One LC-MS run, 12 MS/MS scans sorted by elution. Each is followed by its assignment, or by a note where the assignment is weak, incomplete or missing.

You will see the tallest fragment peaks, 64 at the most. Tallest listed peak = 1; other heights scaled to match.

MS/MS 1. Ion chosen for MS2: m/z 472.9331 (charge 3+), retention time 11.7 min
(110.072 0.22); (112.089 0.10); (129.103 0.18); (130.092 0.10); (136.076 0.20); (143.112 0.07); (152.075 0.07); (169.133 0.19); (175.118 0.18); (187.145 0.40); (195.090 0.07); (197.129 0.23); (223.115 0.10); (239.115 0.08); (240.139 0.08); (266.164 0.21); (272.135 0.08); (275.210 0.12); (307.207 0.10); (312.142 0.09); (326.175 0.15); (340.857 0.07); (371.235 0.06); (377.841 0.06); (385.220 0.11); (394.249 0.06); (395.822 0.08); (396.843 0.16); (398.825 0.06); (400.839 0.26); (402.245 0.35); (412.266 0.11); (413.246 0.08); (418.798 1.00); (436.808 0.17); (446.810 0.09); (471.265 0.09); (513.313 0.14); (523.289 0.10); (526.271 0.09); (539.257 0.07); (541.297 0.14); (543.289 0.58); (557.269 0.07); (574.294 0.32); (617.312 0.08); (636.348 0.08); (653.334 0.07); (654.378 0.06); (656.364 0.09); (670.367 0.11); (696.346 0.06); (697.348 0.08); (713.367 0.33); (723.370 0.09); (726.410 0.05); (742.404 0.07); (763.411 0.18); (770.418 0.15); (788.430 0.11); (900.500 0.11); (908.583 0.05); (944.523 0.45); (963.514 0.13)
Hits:
  KPVESLSYTHKK [strong]
Elemental formula: C64H105N17O19 | Protein match: Elongation factor G (fusA, Q8NT19) | Taxon: Corynebacterium glutamicum | Neutral mass: 1415.777 Da | Residues whose order the peaks leave open: K1-E4, S7-Y8
Fragment annotation: 275.210 y2, 412.266 y3, 513.313 y4, 763.411 y6, 963.514 y8, 541.297 b5, 654.378 b6, 129.103 y1-H2O, 523.289 b5-H2O, 110.072 imm H, 136.076 imm Y
Looks chimeric with: TIRGDINR, charge 2, m/z 472.77; its peaks: 175.118 y1, 402.245 y3, 543.289 b5, 574.294 y5, 770.418 b7

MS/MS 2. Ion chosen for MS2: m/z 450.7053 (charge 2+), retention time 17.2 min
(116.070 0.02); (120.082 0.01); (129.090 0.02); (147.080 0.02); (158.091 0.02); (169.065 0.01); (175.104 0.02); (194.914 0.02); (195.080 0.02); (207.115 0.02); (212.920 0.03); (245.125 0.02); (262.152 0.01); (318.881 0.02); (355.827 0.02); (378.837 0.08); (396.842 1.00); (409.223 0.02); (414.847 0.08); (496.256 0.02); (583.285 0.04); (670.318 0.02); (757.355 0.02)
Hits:
  (+42.01)-TSSSSFSR [strong]
Elemental formula: C36H57N11O16 | Protein match: Ribonuclease PH (rph, Q8NMR4) | Taxon: Corynebacterium glutamicum | Neutral mass: 899.396 Da | Residues whose order the peaks leave open: S7-R8
Fragment annotation: 262.152 y2, 409.223 y3, 496.256 y4, 583.285 y5, 670.318 y6, 757.355 y7, 158.091 y1-NH3, 245.125 y2-NH3, 116.070 a1, 120.082 imm F

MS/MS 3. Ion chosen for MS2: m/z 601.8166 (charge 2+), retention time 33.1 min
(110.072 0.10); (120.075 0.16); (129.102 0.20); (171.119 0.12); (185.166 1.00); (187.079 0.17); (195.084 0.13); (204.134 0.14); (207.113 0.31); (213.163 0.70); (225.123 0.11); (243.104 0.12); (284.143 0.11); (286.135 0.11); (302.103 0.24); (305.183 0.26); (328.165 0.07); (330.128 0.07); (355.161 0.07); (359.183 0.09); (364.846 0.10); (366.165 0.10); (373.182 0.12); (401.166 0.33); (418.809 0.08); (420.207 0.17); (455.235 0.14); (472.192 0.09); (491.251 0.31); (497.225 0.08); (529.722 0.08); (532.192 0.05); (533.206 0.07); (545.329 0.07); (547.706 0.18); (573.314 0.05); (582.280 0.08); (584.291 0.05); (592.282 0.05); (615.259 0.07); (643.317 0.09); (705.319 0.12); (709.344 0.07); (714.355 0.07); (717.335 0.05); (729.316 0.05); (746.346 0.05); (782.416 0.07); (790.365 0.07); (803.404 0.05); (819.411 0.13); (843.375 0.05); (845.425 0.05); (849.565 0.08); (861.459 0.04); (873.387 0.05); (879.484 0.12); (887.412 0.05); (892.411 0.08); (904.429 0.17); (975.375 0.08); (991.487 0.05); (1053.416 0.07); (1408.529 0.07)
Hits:
  VLVADDVADTGK [strong]
Elemental formula: C51H87N13O20 | Protein match: Predicted phosphoribosyltransferases (Cgl1468, Q8NQG7) | Taxon: Corynebacterium glutamicum | Neutral mass: 1201.619 Da | Residues whose order the peaks leave open: V1-L2, V3-V7, G11-K12
Fragment annotation: 204.134 y2, 305.183 y3, 420.207 y4, 491.251 y5, 213.163 b2, 129.102 y1-H2O, 873.387 y9-H2O, 185.166 a2, 401.166 VADD internal

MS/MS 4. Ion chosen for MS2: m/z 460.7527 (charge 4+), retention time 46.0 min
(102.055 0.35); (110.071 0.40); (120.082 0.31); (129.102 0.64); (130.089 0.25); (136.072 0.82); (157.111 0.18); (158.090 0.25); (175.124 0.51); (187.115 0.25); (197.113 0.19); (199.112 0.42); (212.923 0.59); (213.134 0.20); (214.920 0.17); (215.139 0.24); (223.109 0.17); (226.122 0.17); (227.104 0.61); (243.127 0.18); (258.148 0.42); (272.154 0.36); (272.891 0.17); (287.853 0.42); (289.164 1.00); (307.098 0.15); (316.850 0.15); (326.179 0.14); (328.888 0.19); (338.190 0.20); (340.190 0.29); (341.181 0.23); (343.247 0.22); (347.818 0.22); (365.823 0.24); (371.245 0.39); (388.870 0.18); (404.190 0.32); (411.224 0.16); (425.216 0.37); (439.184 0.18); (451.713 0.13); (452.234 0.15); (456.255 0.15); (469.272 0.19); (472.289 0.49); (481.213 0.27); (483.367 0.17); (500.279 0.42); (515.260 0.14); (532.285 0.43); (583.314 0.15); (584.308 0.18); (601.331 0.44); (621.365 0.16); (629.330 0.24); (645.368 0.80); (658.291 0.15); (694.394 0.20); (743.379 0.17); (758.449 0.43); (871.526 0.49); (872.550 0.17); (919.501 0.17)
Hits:
  RTLEENPELILKDNR [very strong]
Elemental formula: C78H134N24O27 | Protein match: Tryptophan synthase beta chain (trpB, P06561) | Taxon: Corynebacterium glutamicum | Neutral mass: 1838.982 Da | Residues whose order the peaks leave open: R1-L3, P7-E8, N14-R15
Fragment annotation: 289.164 y2, 404.190 y3, 532.285 y4, 645.368 y5, 758.449 y6, 871.526 y7, 371.245 b3, 500.279 b4, 629.330 b5, 743.379 b6, 158.090 y1-NH3, 515.260 y4-NH3, 343.247 a3, 472.289 a4, 601.331 a5, 456.255 precursor-H2O⁴⁺, 340.190 PEL internal, 102.055 imm E

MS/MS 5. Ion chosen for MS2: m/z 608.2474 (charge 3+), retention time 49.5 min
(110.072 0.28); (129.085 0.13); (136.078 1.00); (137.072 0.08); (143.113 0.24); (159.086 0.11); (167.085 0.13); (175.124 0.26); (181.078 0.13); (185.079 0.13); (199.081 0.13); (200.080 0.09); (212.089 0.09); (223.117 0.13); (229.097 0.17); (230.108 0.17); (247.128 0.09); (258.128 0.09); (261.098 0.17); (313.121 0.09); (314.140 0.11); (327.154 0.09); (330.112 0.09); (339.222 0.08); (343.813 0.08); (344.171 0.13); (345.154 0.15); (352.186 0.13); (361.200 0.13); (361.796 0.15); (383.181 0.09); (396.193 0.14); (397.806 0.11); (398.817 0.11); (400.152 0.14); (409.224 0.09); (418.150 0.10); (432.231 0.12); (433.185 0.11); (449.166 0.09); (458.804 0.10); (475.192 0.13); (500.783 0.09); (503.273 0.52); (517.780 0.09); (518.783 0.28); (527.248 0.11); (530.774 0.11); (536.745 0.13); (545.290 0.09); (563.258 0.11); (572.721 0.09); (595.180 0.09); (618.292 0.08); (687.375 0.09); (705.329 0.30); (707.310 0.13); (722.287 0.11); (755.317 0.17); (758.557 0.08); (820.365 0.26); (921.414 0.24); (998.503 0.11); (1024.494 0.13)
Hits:
  EMSYNNYTDSDAAWR [very strong]
Elemental formula: C77H107N21O29S | Protein match: Bifunctional purine biosynthesis protein PurH (purH, Q8NS21) | Taxon: Corynebacterium glutamicum | Neutral mass: 1821.720 Da | Residues whose order the peaks leave open: E1-Y7, W14-R15
Fragment annotation: 361.200 y2, 432.231 y3, 503.273 y4, 618.292 y5, 705.329 y6, 820.365 y7, 921.414 y8, 344.171 y2-NH3, 330.112 b3-H2O, 136.078 imm Y

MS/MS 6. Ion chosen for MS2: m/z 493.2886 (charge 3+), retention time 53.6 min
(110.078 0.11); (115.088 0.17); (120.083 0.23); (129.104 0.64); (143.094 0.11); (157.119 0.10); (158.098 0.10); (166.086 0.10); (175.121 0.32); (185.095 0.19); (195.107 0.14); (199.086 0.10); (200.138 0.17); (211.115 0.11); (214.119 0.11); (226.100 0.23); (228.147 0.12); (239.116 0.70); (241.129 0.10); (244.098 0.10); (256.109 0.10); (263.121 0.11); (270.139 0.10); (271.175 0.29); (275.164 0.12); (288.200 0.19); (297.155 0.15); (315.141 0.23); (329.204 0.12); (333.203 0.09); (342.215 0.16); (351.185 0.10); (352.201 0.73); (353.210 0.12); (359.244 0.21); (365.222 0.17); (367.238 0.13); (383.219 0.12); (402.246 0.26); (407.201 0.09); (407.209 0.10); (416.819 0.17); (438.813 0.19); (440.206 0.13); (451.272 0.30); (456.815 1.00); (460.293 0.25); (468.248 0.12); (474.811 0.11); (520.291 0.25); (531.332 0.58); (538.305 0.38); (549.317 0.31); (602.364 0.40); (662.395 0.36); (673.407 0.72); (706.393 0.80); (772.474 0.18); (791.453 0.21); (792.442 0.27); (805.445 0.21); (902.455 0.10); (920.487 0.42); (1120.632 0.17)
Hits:
  THLVSPAVAAATAIR [very strong]
Elemental formula: C65H112N20O19 | Protein match: 3-isopropylmalate dehydratase large subunit (leuC, P58946) | Taxon: Corynebacterium glutamicum | Neutral mass: 1476.844 Da | Residues whose order the peaks leave open: T1-H2, P6-A7
Fragment annotation: 175.121 y1, 288.200 y2, 359.244 y3, 460.293 y4, 531.332 y5, 602.364 y6, 673.407 y7, 772.474 y8, 239.116 b2, 352.201 b3, 451.272 b4, 538.305 b5, 706.393 b7, 271.175 y2-NH3, 342.215 y3-NH3, 520.291 b5-H2O, 185.095 SP internal, 214.119 AAA internal

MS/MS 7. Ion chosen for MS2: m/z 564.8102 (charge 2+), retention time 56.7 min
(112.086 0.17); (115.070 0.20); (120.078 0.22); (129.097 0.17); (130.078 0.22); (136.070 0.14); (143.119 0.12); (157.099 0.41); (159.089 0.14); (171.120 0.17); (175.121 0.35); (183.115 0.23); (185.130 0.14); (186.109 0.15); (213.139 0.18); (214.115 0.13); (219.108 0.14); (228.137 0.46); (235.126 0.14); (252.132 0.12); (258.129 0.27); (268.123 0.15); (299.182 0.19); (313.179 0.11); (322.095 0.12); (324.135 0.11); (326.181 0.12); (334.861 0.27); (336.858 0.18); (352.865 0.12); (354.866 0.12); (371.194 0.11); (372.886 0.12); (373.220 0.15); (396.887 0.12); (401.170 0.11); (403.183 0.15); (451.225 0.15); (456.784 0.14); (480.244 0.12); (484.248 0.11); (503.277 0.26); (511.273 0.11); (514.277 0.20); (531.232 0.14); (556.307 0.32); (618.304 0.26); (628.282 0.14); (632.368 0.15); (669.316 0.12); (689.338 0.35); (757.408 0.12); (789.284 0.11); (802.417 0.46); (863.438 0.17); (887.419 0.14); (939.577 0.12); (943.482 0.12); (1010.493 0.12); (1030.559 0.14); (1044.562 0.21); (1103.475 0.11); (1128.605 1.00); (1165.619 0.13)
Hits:
  VGAVIADAWAR [very strong]
Elemental formula: C51H81N15O14 | Protein match: SAM-dependent methyltransferases (Cgl1115, Q8NRD7) | Taxon: Corynebacterium glutamicum | Neutral mass: 1127.606 Da | Residues whose order the peaks leave open: V1-G2, A8-A10
Fragment annotation: 175.121 y1, 503.277 y4, 618.304 y5, 689.338 y6, 802.417 y7, 157.099 b2, 228.137 b3, 556.307 precursor-NH3²⁺, 371.194 IADA internal

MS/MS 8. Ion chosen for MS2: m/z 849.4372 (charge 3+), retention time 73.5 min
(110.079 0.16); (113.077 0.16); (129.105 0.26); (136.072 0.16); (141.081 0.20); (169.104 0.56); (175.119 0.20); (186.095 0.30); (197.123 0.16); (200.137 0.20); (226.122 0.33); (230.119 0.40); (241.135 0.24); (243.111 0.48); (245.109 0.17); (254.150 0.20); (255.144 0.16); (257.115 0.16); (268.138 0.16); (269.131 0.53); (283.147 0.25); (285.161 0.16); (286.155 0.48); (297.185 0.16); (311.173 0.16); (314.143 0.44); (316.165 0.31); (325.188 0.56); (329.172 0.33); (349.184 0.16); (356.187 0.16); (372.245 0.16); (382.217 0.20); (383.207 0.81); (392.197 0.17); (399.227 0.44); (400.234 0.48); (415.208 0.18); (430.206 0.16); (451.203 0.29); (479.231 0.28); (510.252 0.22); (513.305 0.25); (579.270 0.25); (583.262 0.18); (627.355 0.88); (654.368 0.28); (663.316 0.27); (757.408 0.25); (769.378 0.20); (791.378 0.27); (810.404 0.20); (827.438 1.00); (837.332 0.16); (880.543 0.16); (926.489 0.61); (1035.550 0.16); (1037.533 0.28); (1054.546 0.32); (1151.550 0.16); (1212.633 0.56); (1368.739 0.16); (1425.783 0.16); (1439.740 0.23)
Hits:
  AGGAGIPAFYTTAGVGTQVAEGGLPQR [strong]
Elemental formula: C112H176N32O36 | Protein match: Acyl-CoA:acetate CoA transferase alpha subunit (Cgl2390, Q8NN23) | Taxon: Corynebacterium glutamicum | Neutral mass: 2545.290 Da | Residues whose order the peaks leave open: A1-G5, I6-T12, G14-V15, G16-T17, A20-E21, P25-Q26
Fragment annotation: 175.119 y1, 400.234 y3, 513.305 y4, 627.355 y6, 827.438 y8, 926.489 y9, 1054.546 y10, 1212.633 y12, 1368.739 y14, 1439.740 y15, 314.143 b5, 286.155 y2-NH3, 382.217 y3-H2O, 383.207 y3-NH3, 810.404 y8-NH3, 1037.533 y10-NH3, 316.165 PAF internal, 325.188 GGLP internal, 479.231 PAFY internal

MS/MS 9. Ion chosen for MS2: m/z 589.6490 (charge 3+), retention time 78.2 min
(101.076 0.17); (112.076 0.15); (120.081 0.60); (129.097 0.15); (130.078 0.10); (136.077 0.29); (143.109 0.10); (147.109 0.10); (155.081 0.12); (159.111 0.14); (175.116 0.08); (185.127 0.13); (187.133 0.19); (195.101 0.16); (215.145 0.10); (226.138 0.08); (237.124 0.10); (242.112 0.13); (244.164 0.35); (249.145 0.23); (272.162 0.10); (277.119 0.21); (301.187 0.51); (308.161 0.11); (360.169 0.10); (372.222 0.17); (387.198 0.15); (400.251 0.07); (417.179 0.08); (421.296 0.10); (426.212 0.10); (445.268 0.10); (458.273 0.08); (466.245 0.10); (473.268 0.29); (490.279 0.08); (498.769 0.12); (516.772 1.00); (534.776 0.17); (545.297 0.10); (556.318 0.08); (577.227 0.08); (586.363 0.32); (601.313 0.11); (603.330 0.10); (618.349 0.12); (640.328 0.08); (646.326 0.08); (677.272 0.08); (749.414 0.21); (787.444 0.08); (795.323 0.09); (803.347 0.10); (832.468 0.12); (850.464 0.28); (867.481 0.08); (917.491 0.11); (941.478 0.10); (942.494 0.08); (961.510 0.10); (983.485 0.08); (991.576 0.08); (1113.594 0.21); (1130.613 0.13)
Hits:
  AGFETLGLQTYLTAGPK [strong]
Elemental formula: C81H127N19O25 | Protein match: Ribosome-binding ATPase YchF (ychF, Q8NRL6) | Taxon: Corynebacterium glutamicum | Neutral mass: 1765.925 Da | Residues whose order the peaks leave open: A1-Q9, Y11-L12
Fragment annotation: 147.109 y1, 244.164 y2, 301.187 y3, 372.222 y4, 473.268 y5, 749.414 y7, 850.464 y8, 1130.613 y11-H2O, 120.081 imm F, 136.077 imm Y

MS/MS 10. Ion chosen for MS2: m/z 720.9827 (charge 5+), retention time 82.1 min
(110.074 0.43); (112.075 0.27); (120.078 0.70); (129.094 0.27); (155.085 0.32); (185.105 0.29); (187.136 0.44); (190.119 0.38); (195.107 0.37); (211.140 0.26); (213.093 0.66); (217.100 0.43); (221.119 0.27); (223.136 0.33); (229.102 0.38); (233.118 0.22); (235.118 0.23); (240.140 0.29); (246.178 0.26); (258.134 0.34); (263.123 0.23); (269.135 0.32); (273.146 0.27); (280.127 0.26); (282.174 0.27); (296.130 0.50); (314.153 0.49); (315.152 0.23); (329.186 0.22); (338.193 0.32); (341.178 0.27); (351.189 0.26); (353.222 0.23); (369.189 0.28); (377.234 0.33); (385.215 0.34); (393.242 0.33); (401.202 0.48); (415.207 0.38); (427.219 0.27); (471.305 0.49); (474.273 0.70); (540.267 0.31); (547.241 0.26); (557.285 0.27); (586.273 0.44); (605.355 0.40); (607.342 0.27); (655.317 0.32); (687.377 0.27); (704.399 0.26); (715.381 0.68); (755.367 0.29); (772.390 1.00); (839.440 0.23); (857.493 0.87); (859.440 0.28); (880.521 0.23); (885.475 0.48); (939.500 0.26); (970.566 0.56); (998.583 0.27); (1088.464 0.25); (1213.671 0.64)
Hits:
  GRTALSEGILPDTLAASTDFGNVSHLVPGIHPMVK [weak]
Neutral mass: 3599.877 Da
Fragment annotation: 246.178 y2, 474.273 y4, 772.390 b8, 885.475 b9, 369.189 b4-NH3, 755.367 b8-NH3, 401.202 ALSE internal, 427.219 LPDT internal, 110.074 imm H, 120.078 imm F

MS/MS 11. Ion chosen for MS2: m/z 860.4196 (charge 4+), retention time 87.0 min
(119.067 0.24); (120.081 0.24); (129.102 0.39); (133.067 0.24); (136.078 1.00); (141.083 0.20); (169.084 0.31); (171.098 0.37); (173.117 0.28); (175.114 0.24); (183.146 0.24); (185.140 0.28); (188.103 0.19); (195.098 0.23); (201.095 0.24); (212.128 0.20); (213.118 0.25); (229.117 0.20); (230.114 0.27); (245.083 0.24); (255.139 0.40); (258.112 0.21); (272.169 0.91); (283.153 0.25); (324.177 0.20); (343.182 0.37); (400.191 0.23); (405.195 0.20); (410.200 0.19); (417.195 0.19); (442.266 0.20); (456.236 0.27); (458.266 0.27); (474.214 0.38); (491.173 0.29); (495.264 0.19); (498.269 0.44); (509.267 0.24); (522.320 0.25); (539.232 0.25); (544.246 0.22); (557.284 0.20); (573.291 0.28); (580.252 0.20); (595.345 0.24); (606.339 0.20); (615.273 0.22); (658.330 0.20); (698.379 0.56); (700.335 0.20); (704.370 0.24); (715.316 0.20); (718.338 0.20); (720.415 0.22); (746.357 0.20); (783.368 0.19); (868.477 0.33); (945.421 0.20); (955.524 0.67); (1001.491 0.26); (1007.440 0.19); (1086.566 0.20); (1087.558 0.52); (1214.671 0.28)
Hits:
  ANPAMFNGVMAEYYGVPTPITQMSGITVPEPR [weak]
Neutral mass: 3437.649 Da
Fragment annotation: 272.169 y2, 498.269 y4, 698.379 y6, 868.477 y8, 955.524 y9, 1086.566 y10, 658.330 y12²⁺, 255.139 a3, 120.081 imm F, 136.078 imm Y

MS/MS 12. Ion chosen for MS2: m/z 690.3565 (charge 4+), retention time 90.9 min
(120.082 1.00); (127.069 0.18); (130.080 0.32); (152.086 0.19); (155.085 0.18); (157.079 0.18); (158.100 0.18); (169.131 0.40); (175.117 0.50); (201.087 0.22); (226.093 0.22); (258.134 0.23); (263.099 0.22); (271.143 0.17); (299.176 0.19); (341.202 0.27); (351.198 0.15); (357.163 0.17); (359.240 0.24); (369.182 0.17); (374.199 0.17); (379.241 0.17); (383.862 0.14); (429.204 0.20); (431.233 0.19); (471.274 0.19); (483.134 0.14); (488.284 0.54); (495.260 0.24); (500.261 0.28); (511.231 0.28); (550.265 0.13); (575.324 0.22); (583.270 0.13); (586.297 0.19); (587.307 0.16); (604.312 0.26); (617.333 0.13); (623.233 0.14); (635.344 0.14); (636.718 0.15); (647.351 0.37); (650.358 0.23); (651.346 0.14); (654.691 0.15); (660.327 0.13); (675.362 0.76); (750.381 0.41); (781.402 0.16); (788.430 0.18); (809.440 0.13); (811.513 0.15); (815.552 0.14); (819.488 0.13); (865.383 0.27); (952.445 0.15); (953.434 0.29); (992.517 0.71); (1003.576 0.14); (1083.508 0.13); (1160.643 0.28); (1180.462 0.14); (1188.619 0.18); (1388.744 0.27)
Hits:
  IFREEIFGPVLSVATFSDFDEAIR [strong]
Elemental formula: C128H192N30O38 | Protein match: NAD-dependent aldehyde dehydrogenases (Cgl2796, Q8NLZ0) | Taxon: Corynebacterium glutamicum | Neutral mass: 2757.397 Da | Residues whose order the peaks leave open: I1-R3, E4-I6, F7-G8, P9-V10, L11-S12, V13-T15, S17-D18, F19-D20, A22-I23
Fragment annotation: 175.117 y1, 359.240 y3, 488.284 y4, 750.381 y6, 952.445 y8, 550.265 y9²⁺, 586.297 y21⁴⁺, 788.430 b6, 992.517 b8, 1188.619 b10, 1388.744 b12, 1160.643 a10, 120.082 imm F

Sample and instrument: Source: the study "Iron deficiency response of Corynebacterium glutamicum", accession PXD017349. Taxon: Corynebacterium glutamicum ATCC 13032. Recorded for this sample: strain: ATCC 13032; genotype: wild type; material: cells; medium: glucose minimal medium; time: late exponential phase; treatment: regular iron; dose: 36 µM iron. Protein digestion was performed with trypsin. Note that the instrument was TripleTOF 6600.